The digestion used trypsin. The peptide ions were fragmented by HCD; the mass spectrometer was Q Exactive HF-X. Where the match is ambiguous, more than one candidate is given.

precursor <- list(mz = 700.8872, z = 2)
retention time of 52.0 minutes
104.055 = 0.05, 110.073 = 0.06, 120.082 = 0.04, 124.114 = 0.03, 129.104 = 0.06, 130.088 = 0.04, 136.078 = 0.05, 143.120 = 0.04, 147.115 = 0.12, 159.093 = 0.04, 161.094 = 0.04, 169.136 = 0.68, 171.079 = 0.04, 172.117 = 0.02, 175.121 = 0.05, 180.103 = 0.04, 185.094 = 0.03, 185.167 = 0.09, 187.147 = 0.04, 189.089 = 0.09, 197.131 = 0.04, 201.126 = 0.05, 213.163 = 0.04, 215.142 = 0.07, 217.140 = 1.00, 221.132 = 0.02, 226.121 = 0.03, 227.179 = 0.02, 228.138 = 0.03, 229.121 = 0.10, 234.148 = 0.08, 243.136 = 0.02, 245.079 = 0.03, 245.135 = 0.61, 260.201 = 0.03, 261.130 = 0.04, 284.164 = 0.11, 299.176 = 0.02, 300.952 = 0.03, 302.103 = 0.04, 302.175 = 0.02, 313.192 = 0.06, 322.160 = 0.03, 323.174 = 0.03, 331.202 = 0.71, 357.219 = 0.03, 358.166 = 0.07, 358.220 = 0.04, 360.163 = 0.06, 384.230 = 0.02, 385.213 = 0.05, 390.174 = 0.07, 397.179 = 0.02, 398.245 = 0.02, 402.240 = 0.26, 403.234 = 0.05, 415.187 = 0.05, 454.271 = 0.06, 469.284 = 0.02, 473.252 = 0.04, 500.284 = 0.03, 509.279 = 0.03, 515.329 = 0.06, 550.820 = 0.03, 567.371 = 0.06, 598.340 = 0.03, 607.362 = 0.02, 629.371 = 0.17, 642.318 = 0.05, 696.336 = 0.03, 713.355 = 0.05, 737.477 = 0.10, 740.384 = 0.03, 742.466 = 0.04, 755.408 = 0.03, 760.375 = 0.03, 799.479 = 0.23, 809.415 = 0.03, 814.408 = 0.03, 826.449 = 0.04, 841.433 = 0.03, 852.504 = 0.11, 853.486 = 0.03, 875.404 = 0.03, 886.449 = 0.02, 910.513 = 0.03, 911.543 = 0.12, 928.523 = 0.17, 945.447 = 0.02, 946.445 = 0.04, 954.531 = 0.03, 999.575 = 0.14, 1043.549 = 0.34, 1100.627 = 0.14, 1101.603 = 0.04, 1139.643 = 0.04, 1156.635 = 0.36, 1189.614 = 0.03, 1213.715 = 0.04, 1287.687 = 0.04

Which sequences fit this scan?
- LMLDEGINLAPSK 99%

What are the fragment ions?
147.115 -> y1, 234.148 -> y2, 331.202 -> y3, 402.240 -> y4, 515.329 -> y5, 629.371 -> y6, 799.479 -> y8, 928.523 -> y9, 1043.549 -> y10, 1156.635 -> y11, 1287.687 -> y12, 245.135 -> b2, 358.220 -> b3, 473.252 -> b4, 886.449 -> b8, 129.104 -> y1-H2O, 130.088 -> y1-NH3, 313.192 -> y3-H2O, 384.230 -> y4-H2O, 385.213 -> y4-NH3, 910.513 -> y9-H2O, 217.140 -> a2, 185.094 -> int PS, 201.126 -> int LD-CO, 228.138 -> int IN, 229.121 -> int LD, 245.079 -> int DE, 299.176 -> int NLA, 302.103 -> int DEG, 358.166 -> int LDE, 360.163 -> int MLD, 398.245 -> int GINL, 415.187 -> int LDEG, 104.055 -> imm. M

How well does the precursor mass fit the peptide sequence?
Theoretical m/z = 700.8763, thus error = +15.5 ppm.

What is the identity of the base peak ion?
What appears at m/z 217.140 is a2, namely the first 2 residues (LM), charge 1+, minus CO.

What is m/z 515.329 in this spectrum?
The signal at m/z 515.329 is annotated y5: the last 5 residues (LAPSK), charge 1+.

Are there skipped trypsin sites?
No missed sites.